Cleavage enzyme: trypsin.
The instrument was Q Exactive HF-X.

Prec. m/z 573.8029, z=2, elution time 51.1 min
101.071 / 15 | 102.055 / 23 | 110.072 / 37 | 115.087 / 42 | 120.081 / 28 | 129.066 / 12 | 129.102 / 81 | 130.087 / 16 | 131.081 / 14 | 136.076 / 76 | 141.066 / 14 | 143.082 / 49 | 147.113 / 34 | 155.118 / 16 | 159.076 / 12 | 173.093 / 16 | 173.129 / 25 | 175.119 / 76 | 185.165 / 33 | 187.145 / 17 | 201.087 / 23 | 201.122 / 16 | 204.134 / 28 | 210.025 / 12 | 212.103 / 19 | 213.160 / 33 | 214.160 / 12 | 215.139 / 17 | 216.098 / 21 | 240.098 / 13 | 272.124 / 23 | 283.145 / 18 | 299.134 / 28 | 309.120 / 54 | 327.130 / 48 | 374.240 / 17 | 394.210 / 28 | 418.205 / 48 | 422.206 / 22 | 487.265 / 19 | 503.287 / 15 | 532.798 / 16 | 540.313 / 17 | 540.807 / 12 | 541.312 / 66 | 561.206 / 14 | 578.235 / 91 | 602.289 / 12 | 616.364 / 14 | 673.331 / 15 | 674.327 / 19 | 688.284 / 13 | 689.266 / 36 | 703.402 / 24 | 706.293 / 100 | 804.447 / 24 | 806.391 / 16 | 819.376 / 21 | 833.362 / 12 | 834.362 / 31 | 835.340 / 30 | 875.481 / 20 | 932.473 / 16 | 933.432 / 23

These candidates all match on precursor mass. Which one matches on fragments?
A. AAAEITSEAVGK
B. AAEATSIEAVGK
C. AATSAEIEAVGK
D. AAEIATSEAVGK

B = AAEATSIEAVGK. Matches (b and y ions) = 6 for A, 10 for B, 6 for C and 7 for D.

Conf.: almost certain
Interpreted peaks: 147.113 -> y1+ | 204.134 -> y2+ | 374.240 -> y4+ | 503.287 -> y5+ | 616.364 -> y6+ | 703.402 -> y7+ | 804.447 -> y8+ | 875.481 -> y9+ | 143.082 -> b2+ | 272.124 -> b3+ | 129.102 -> y1-H2O+ | 130.087 -> y1-NH3+ | 394.210 -> y8-NH3++ | 115.087 -> a2+ | 102.055 -> imm(E)